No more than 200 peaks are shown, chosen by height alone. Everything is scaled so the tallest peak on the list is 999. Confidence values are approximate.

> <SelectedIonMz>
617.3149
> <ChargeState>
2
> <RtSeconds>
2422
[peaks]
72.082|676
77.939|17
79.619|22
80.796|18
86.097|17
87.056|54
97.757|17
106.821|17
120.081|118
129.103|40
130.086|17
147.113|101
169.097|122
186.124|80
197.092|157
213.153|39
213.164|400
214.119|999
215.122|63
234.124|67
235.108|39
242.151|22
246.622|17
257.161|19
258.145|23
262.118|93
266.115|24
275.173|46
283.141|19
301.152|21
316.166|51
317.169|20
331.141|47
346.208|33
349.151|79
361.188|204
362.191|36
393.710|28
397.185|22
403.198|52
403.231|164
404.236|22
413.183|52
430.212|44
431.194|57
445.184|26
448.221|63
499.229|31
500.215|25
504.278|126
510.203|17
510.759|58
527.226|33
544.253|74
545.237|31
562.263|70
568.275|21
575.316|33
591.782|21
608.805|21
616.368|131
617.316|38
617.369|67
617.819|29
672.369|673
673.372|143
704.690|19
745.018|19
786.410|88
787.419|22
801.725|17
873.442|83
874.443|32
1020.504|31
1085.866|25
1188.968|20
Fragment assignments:
  72.082 imm V
  87.056 imm N
  120.081 imm F
  129.103 y1-H2O
  130.086 y1-NH3
  147.113 y1
  169.097 int PA
  186.124 a2
  197.092 b2-NH3
  214.119 b2
  215.122 b2+i
  234.124 int NF-CO
  235.108 int FS
  257.161 y2-H2O
  258.145 y2-NH3
  262.118 int NF
  275.173 y2
  283.141 int NPA
  301.152 int ATGA
  331.141 int NFS-H2O
  346.208 y3
  349.151 int NFS
  361.188 b3
  362.191 b3+i
  393.710 y8^2
  403.231 y4
  404.236 y4+i
  430.212 b4-H2O
  431.194 b4-NH3
  448.221 b4
  504.278 y5
  510.759 y10^2
  544.253 b5-H2O
  545.237 b5-NH3
  562.263 b5
  575.316 y6
  608.805 precursor-NH3^2
  617.316 precursor^2
  617.819 precursor^2+i
  672.369 y7
  673.372 y7+i
  786.410 y8
  787.419 y8+i
  873.442 y9
  874.443 y9+i
  1020.504 y10
Top hit: VNFSNPATGAQK
Estimated probability: 99%
Elemental formula: C53H84N16O18
Bonds covered: 10 of 11
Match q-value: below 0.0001
Precursor neutral mass: 1232.615 Da
Residues whose order the peaks leave open: V1-N2

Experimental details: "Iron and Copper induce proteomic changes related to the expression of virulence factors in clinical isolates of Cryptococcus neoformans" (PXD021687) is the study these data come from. The sample comes from Cryptococcus neoformans VNI. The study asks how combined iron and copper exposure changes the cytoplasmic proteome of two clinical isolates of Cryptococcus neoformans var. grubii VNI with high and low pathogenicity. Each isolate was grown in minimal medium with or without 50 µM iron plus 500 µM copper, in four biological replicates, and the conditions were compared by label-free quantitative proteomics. Experimental condition: strain: clinical isolate 2807 (VNI); material: cytoplasmic protein extract of yeast cells; medium: minimal medium. The peptides result from digestion with trypsin. MS/MS acquired on Q Exactive HF.